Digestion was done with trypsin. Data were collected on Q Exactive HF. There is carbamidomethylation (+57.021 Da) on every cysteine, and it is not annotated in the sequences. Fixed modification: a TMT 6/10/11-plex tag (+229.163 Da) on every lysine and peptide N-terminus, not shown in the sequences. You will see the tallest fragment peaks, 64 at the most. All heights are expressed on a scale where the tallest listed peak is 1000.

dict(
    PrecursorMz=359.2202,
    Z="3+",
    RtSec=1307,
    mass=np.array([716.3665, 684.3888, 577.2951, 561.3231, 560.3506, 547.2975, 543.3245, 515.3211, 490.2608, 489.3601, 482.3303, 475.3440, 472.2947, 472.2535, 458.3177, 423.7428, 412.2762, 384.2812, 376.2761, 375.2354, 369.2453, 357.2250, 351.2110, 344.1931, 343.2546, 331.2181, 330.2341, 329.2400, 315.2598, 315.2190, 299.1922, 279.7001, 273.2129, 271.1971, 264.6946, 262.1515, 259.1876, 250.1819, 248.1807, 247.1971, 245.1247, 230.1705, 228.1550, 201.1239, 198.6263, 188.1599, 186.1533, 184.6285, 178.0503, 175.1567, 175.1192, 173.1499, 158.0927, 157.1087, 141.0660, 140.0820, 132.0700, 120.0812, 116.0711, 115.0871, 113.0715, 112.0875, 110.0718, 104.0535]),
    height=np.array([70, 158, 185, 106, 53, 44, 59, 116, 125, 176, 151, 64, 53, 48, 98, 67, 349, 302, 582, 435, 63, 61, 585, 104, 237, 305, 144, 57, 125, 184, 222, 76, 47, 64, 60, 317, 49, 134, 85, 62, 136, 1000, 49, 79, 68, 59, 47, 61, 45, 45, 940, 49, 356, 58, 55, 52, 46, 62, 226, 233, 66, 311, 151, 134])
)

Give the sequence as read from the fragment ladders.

Precursor m/z = 359.2202, charge = 3+, neutral mass = 1074.639 Da.

With water plus a proton (19.018) as the starting point, the y ladder from the C-terminus reads:
y1 175.1192: +156.1014 = R
y2 262.1515: +87.0323 = S
y3 375.2354: +113.0839 = L/I
y4 490.2608: +115.0254 = D
y5 577.2951: +87.0343 = S
From the final y ion to the full peptide (MH+): 498.35 = a mass that would fit L/I + R, after taking off the terminal +229.16

Result: (498.35 Da)SDLSR, incomplete where a mass is shown. I and L are not distinguished.

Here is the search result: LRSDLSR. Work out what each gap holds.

The gap of 498.35 is (tmt)-LR, calculated 498.348.
Whole peptide: calculated 1074.635 Da, measured 1074.639.

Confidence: confident, 99%
Fragment assignments:
112.09: immonium R-NH3
157.11: y1-H2O
158.09: y1-NH3
175.12: y1
230.17: tag ion
245.12: y2-NH3
250.18: b2^2
262.15: y2
315.26: a1
343.25: b1
351.21: b4^2
357.23: y3-H2O
375.24: y3
472.25: y4-H2O
482.33: b2-NH3
490.26: y4
577.30: y5
684.39: b4-NH3
716.37: y6-NH3